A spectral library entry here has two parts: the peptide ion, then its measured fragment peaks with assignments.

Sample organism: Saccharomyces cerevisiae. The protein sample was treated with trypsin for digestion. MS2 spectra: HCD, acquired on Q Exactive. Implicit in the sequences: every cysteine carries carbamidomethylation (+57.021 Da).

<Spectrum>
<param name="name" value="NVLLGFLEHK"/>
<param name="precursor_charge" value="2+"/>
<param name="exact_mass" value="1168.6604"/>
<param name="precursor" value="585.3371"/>
<mz>84.081 86.096 87.055 88.040 104.108 110.071 120.081 127.086 129.101 130.085 136.076 141.102 147.112 156.077 169.096 184.073 186.122 199.181 200.139 213.158 214.117 249.099 266.162 267.107 284.170 294.178 299.210 327.200 395.206 413.207 526.296 602.295 673.378 697.372 712.371 730.382 742.397 810.447 843.468 956.544</mz>
<intensity>168 444 40 59 20 86 120 58 170 51 59 100 121 21 143 60 999 81 42 24 636 25 119 47 263 22 22 275 51 61 52 26 24 21 21 298 23 22 253 229</intensity>
<ion>"imm. K-NH3" "imm. L/I" "a1" "" "" "imm. H" "imm. F" "" "y1-H2O" "y1-NH3" "" "" "y1" "" "" "" "a2" "" "" "int(VL)" "b2" "int(EH-H2O)" "y2-H2O" "int(EH)" "y2" "" "a3" "b3" "y3-H2O" "y3" "y4" "" "" "" "y6-H2O" "y6" "" "" "y7" "y8"</ion>
</Spectrum>
Posterior probability: 0.99

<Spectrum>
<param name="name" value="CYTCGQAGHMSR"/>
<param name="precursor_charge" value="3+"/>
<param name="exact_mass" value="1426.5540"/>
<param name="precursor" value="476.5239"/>
<mz>101.071 110.071 116.016 119.081 133.043 136.075 161.037 175.118 186.086 192.101 195.087 205.097 227.048 228.097 233.092 234.090 251.084 262.085 262.150 265.628 266.126 278.095 279.078 296.105 324.100 329.658 346.117 385.174 393.190 422.197 425.146 493.700 502.212 530.249 552.736 587.270 658.307 786.365 826.361 843.386</mz>
<intensity>83 161 85 304 490 306 81 194 72 65 63 128 91 71 61 71 157 162 188 129 65 67 253 999 96 68 104 101 334 142 68 91 158 200 96 468 451 107 88 483</intensity>
<ion>"imm. Q" "imm. H" "" "" "a1" "imm. Y" "" "y1" "int(GQ)" "" "int(GH)" "" "" "" "" "int(TC-CO)" "" "int(TC)" "y2" "y4^2" "int(AGH)" "" "" "a2" "b2" "y6^2" "int(CGQ)" "y7-NH3^2" "y3" "y8^2" "b3" "y9-NH3^2" "y9^2" "y4" "y10^2" "y5" "y6" "y7" "y8-NH3" "y8"</ion>
</Spectrum>
Posterior probability: 0.99

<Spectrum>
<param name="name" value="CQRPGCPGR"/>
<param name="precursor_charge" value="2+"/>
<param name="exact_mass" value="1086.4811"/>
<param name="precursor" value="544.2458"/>
<mz>84.044 84.081 86.097 102.055 110.071 112.087 115.087 129.101 130.087 131.117 133.042 147.112 158.091 175.117 178.065 225.122 242.150 289.095 295.157 312.163 329.190 387.220 445.196 470.702 479.712 488.226 498.744 499.243 527.248 535.728 536.243 643.297 668.286 759.297 760.310 830.353 845.442 872.371 914.404 932.422</mz>
<intensity>201 245 999 245 146 269 121 309 121 365 144 186 182 705 188 144 351 123 129 234 225 108 239 108 110 126 180 229 133 258 254 870 127 160 107 282 150 136 129 132</intensity>
<ion>"imm. Q-NH3" "" "" "" "" "imm. R-NH3" "" "" "" "" "a1" "" "y1-NH3" "y1" "" "" "" "b2" "" "y3-NH3" "y3" "" "b3" "" "" "" "" "" "" "parent-NH3^2" "" "y6" "" "b6" "" "" "" "" "" ""</ion>
</Spectrum>
Posterior probability: 0.95